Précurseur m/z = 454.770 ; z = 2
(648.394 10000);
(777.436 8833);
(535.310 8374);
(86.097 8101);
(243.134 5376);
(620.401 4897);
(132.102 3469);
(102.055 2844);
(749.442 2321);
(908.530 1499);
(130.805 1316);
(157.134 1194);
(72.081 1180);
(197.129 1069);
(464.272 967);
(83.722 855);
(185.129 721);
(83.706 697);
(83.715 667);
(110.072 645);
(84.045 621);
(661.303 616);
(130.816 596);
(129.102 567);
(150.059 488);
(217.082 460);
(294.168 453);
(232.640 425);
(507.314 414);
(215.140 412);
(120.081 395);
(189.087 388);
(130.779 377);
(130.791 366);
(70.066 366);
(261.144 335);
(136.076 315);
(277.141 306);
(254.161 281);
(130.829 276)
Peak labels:
132.10 y1
261.14 y2
294.17 b2
464.27 b4
232.64 b4 2+
535.31 b5
648.39 b6
777.44 b7
243.13 y2-H2O
277.14 b2-NH3
507.31 a5
620.40 a6
749.44 a7
908.53 parent
157.13 int(AL-CO)
185.13 int(AL)
72.08 imm. V
84.05 imm. E-H2O
86.10 imm. L/I
102.06 imm. E
110.07 imm. H
Best match: HRAVALEL, very likely, 90%; else RHLQIEI, long shot, 10%
Elemental formula: C40H69N13O11; Explained intensity: 86%; Source protein: Meiotic recombination protein REC8 homolog (REC8, O95072)

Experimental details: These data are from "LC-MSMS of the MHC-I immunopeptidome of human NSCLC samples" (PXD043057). Material from Homo sapiens was analysed. The samples were not digested with a protease. Acquisition was done on orbitrap.